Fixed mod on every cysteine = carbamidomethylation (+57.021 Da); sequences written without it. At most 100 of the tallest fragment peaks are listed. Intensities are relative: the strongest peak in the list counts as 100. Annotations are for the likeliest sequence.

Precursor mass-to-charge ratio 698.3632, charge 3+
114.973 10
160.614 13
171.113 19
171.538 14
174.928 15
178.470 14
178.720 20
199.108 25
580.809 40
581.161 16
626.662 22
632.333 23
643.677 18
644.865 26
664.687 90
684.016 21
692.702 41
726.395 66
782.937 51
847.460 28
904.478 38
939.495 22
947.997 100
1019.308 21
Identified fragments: 580.809 y10²⁺ | 644.865 y11²⁺ +K | 726.395 y12²⁺ +Y | 782.937 y13²⁺ +L | 847.460 y14²⁺ +E | 904.478 y15²⁺ +N | 947.997 y16²⁺ +S | 632.333 y16³⁺ | 664.687 y17³⁺ +P | 199.108 b2 +TP | 939.495 y16-NH3²⁺ | 171.113 a2
Match: TPSNELYKPLRAEGTNFR
Posterior probability: 90%
PTMs: none
Elemental formula: C92H145N27O29
Theoretical neutral mass: 2092.0702 Da
Explained intensity: 70%
Order not fixed by the main ion series: P9-R18

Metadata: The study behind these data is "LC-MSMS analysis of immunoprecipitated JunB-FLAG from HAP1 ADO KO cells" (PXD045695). The biological source of the sample is Homo sapiens. Protease: trypsin. The instrument in this experiment was Orbitrap Eclipse; ions were fragmented by HCD.